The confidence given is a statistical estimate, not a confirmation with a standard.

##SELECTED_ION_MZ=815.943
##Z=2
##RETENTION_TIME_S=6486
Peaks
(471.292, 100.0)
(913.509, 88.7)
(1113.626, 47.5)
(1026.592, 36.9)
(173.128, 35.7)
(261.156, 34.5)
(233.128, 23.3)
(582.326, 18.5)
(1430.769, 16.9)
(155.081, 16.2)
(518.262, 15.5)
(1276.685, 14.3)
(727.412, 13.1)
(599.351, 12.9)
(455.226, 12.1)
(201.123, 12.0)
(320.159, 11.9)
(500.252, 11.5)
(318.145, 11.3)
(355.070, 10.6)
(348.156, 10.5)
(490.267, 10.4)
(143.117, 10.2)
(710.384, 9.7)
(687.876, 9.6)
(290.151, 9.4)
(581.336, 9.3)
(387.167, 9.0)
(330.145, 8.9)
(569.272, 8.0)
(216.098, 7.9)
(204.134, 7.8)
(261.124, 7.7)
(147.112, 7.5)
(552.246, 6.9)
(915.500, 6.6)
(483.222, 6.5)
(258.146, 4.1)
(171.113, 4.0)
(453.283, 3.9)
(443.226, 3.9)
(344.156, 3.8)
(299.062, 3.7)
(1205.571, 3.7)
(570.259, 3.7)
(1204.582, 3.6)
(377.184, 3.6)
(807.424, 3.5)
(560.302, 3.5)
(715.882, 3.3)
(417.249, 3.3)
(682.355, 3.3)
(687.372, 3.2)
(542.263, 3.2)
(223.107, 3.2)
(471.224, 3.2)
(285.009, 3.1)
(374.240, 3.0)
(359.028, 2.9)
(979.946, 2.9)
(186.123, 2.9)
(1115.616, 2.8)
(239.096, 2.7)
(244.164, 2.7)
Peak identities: 471.292 [y(5)] | 913.509 [y(9)] | 1113.626 [y(11)] | 1026.592 [y(10)] | 173.128 [a(2)] | 261.156 [y(3)] | 233.128 [int PY-CO] | 582.326 [y(6)-NH3] | 1430.769 [y(14)] | 155.081 [int GP] | 518.262 [b(5)] | 1276.685 [y(12)] | 727.412 [y(7)] | 599.351 [y(6)] | 201.123 [b(2)] | 500.252 [b(5)-H2O] | 318.145 [int GPY] | 348.156 [int PYS] | 490.267 [a(5)] | 143.117 [int IG-CO] | 710.384 [y(7)-NH3] | 330.145 [int PYS-H2O] | 216.098 [int SQ] | 204.134 [y(2)] | 261.124 [int PY] | 147.112 [y(1)] | 258.146 [b(3)] | 171.113 [int IG] | 443.226 [int VSQQ] | 344.156 [int SQQ] | 807.424 [parent-NH3(2+)] | 715.882 [y(14)(2+)] | 687.372 [y(13)(2+)] | 374.240 [y(4)] | 186.123 [y(2)-H2O]
Peptide call: SIGPYSLVSQQPLGGK (very strong)
Chemical formula: C73H119N19O23; Calculated monoisotopic mass: 1629.8726 Da; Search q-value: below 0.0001; From protein: DNA-directed RNA polymerase subunit beta (rpoB, Q6MJ09); Location: 1284-1299; Protein's organism: Bdellovibrio bacteriovorus; Observed mass: 1629.871 Da; Order not fixed by the main ion series: S1-I2, V8-S9

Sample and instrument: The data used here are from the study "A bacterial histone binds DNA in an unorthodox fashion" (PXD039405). Sample conditions: organism: Bdellovibrio bacteriovorus; material: cells; extract: whole cell extract; method: Q Exactive, HCD, 120 min gradient. Proteins were subjected to digestion with trypsin. How were the ions fragmented? By HCD.